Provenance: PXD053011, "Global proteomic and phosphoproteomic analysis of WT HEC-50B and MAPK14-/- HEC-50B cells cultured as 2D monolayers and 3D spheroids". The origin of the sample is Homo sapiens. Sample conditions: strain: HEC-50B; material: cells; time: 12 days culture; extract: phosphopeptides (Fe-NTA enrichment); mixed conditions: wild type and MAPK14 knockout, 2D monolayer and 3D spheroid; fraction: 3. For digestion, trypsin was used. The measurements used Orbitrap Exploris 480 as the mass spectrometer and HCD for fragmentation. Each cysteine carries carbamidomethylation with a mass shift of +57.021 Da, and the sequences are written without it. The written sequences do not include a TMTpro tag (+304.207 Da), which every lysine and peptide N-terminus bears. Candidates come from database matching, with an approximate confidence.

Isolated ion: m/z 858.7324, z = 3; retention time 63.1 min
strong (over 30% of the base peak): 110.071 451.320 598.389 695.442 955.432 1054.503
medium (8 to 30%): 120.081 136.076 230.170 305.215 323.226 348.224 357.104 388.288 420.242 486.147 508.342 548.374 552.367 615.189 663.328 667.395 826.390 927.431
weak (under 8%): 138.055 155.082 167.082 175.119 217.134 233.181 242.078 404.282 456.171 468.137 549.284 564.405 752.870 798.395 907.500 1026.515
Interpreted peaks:
y1 +K 451.320
y2 +F 598.389
y3 +P 695.442
y3^2+ 348.224
b1 +D 420.242
b2 +E 549.284
b3 +N 663.328
b4 +Y 826.390
b5 +E 955.432
b6 +V 1054.503
a4 798.395
immonium F 120.081
immonium Y 136.076
tag ion 305.215
Candidates: {"DENYEVGS(ph)DDEEIPFK": "99%"}
Mods: phosphorylation on S8 | Elemental formula: C97[13C]14H167N20[15N]4O43P | Mass error: +1.8 ppm | Matched intensity: 65% | Bond coverage: 9 of 15 | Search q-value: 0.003 | Organism: Homo sapiens